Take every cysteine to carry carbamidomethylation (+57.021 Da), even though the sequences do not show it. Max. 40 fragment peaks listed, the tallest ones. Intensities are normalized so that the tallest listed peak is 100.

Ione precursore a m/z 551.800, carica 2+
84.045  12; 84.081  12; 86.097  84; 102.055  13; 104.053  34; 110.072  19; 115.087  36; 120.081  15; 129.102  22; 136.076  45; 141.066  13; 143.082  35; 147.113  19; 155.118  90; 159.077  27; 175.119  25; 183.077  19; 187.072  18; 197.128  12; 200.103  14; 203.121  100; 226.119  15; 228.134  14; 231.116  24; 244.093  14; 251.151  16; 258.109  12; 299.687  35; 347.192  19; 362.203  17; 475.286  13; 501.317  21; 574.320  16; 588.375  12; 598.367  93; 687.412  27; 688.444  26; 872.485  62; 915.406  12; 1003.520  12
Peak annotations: 84.045 = Imm-E-H2O | 84.081 = Imm-K-NH3 | 86.097 = Imm-L/I | 102.055 = Imm-E | 104.053 = Imm-M | 129.102 = y1-H2O | 147.113 = y1 | 203.121 = a2 | 231.116 = b2 | 347.192 = y3 | 574.320 = y5 | 687.412 = y6 | 872.485 = y8 | 1003.520 = y9
Sequences that fit:
1) VMGQLNIAEK: 99%
Modified residues: none
Monoisotopic mass: 1101.5852 Da
Intensity explained: 40%
Bonds covered: 6 of 9
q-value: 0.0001
Organism: Myxococcus xanthus

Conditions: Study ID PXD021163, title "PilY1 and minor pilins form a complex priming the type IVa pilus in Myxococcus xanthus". Species sampled: Myxococcus xanthus DK 1622. Recorded for this sample: strain: DK1622 derivative. Protease for the digest: trypsin. Spectrometer: Q Exactive.